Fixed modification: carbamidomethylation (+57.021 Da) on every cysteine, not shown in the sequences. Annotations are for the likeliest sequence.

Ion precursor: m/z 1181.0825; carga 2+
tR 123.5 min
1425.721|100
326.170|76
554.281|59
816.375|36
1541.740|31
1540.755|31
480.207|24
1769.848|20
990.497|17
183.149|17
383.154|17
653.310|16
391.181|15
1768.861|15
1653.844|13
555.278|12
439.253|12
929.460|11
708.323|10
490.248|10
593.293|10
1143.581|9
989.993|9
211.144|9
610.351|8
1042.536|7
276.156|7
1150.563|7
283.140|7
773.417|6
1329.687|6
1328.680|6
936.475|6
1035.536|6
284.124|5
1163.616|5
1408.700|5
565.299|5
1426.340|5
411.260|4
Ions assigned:
- 276.156: y2 +EK
- 391.181: y3 +D
- 490.248: y4 +V
- 653.310: y5 +Y
- 816.375: y6 +Y
- 929.460: y7 +I
- 1042.536: y8 +L
- 1143.581: y9 +T
- 1328.680: y11 +GQ
- 1425.721: y12 +P
- 1540.755: y13 +D
- 1653.844: y14 +L
- 1768.861: y15 +D
- 989.993: y17++ +PL
- 383.154: b4
- 480.207: b5 +P
- 593.293: b6 +L
- 708.323: b7 +D
- 1408.700: y12-NH3
- 565.299: a6
- 183.149: internal PL-CO
- 211.144: internal PL
- 283.140: internal PGQ
- 284.124: internal GEP
- 326.170: internal PLD
- 439.253: internal PLDL
- 554.281: internal PLDLD
- 610.351: internal PGQTLI
- 990.497: y17++ isotope
- 1329.687: y11 isotope
Peptide matches:
1. VN[-17.0265]GEPLDLDPGQTLIYYVDEK [fair, 70%]

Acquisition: The peptides come from proteins digested with trypsin. Fragmentation: HCD; instrument: Q Exactive HF.